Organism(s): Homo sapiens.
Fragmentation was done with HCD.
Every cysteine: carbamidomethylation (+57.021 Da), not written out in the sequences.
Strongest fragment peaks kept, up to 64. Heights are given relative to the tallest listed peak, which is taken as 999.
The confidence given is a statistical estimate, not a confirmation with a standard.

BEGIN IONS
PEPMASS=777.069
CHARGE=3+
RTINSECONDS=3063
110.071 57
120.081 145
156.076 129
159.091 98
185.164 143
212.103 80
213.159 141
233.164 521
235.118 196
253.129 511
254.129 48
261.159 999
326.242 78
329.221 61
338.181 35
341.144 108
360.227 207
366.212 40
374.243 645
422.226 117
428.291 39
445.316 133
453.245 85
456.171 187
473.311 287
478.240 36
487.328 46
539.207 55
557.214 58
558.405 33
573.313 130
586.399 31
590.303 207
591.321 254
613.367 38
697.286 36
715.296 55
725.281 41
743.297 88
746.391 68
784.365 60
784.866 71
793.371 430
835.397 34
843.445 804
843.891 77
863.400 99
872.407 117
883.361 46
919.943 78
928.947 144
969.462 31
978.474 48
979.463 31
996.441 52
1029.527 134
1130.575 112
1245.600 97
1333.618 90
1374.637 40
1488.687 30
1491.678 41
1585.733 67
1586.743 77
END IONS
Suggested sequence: IFLVLGTPNEDTWPGVHSLPH [very high]
PTMs: none
Formula: C109H161N27O30
Bond coverage: 18 of 20
From protein: Cyclin-dependent kinase 14 (CDK14, O94921)
Organism: Homo sapiens
Peaks accounted for: H immonium at 110.071, F immonium at 120.081, y1 at 156.076, W immonium at 159.091, int(LV-28) at 185.164, int(PN) at 212.103, int(LV) at 213.159, a2 at 233.164, y2-18 at 235.118, y2 at 253.129, b2 at 261.159, int(LVL) at 326.242, int(HSL) at 338.181, int(PNE) at 341.144, int(FLV) at 360.227, y3 at 366.212, b3 at 374.243, y8^2+ at 422.226, a4 at 445.316, y4 at 453.245, int(PNED) at 456.171, b4 at 473.311, int(PGVHS) at 478.240, b5 at 586.399, y5 at 590.303, int(PGVHSL) at 591.321, int(PNEDTW) at 743.297, y7 at 746.391, y14-18^2+ at 784.365, y14-17^2+ at 784.866, y14^2+ at 793.371, y8 at 843.445, y15^2+ at 843.891, y16-18^2+ at 863.400, y16^2+ at 872.407, y17-18^2+ at 919.943, y17^2+ at 928.947, y18^2+ at 978.474, y9 at 1029.527, y10 at 1130.575, y11 at 1245.600, y12 at 1374.637, y13 at 1488.687, y14 at 1585.733, y14 iso1 at 1586.743